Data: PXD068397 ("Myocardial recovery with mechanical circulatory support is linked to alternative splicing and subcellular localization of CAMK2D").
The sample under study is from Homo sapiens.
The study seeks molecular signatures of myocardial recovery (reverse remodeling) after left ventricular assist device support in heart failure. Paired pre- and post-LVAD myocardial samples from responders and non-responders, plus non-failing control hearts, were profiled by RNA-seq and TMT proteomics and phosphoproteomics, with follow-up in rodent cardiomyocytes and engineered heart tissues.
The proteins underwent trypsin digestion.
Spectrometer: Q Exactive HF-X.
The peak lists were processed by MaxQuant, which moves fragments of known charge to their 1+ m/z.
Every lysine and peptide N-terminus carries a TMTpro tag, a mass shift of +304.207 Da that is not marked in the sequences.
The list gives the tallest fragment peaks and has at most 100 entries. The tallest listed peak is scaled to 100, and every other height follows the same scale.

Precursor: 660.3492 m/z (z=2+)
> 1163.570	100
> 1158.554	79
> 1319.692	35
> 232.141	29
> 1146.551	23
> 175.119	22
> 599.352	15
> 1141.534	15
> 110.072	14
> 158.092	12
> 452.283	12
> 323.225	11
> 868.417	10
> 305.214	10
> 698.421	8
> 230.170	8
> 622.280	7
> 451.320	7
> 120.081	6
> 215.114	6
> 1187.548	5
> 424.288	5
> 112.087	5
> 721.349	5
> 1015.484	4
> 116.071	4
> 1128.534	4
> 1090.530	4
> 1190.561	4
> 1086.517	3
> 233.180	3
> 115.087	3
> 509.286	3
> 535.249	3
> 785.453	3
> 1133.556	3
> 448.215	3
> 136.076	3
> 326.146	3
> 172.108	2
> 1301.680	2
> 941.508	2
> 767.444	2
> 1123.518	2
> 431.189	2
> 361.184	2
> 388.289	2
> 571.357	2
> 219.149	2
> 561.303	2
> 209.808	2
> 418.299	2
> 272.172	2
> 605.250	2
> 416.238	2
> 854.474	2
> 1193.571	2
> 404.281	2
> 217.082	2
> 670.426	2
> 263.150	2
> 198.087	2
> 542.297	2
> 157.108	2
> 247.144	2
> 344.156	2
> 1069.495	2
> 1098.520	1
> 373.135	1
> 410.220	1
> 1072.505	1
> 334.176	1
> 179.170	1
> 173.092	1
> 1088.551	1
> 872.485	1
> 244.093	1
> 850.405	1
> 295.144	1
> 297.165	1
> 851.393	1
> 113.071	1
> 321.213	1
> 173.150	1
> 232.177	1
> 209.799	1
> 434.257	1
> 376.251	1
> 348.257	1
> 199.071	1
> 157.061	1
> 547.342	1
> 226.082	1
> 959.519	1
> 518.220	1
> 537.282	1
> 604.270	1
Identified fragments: 175.119 (y1 +R); 232.141 (y2 +G); 361.184 (y3 +Q(deam)); 448.215 (y4 +S); 535.249 (y5 +S); 622.280 (y6 +S); 721.349 (y7 +V); 868.417 (y8 +F); 452.283 (b1 +F); 599.352 (b2 +F); 698.421 (b3 +V); 785.453 (b4 +S); 872.485 (b5 +S); 959.519 (b6 +S); 1088.551 (b7 +Q(deam)); 157.108 (y1-H2O); 158.092 (y1-NH3); 215.114 (y2-NH3); 344.156 (y3-NH3); 431.189 (y4-NH3); 518.220 (y5-NH3); 604.270 (y6-H2O); 605.250 (y6-NH3); 850.405 (y8-H2O); 851.393 (y8-NH3); 767.444 (b4-H2O); 854.474 (b5-H2O); 941.508 (b6-H2O); 424.288 (a1); 571.357 (a2); 670.426 (a3); 1319.692 (prec); 334.176 (internal FVS); 112.087 (immonium R-NH3); 120.081 (immonium F); 305.214 (whole tag)
Possible sequences:
  FFVSSSQ(deam)GR (prob. 99%)
Mods: deamidation on Q7
Mass error: -0.3 ppm
Explained intensity: 38%
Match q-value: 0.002
Protein's organism: Homo sapiens
Precursor neutral mass: 1318.684 Da
Stretches of unproven order: none